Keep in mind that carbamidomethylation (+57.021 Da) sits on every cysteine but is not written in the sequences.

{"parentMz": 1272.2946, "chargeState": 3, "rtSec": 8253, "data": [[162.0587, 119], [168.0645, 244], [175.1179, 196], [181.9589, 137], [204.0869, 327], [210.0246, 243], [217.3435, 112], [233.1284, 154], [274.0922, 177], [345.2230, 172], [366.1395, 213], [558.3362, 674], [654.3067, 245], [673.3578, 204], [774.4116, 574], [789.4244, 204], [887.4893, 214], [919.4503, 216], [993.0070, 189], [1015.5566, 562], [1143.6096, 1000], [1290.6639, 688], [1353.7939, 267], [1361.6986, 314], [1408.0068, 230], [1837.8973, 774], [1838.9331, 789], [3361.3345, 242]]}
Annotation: y(12) 1143.6096; y(18) 1837.8973; y(13) 1290.6639; y(6) 558.3362; y(8) 774.4116; y(10) 1015.5566; y(14) 1361.6986; b(6)-NH3 654.3067; y(18)++ 919.4503; y(9) 887.4893; y(7) 673.3578; y(1) 175.1179; y(3) 345.2230
First choice: QSLDNLQQYAQTTSQSLAPYSEAFGAQLTDAAAAVR [90%]
Modifications: none
Backbone bonds with an ion: 11 of 35
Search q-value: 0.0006
Taxon: Salmo salar
Observed mass: 3813.862 Da
Specificity: one end was not made by the enzyme
Residues whose order the peaks leave open: Q1-A18, P19-E22, G25-A26, A34-V35

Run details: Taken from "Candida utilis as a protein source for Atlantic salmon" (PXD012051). Taxonomy: Salmo salar. The sample: material: blood plasma. The protease used was trypsin. Analysis was carried out on Q Exactive.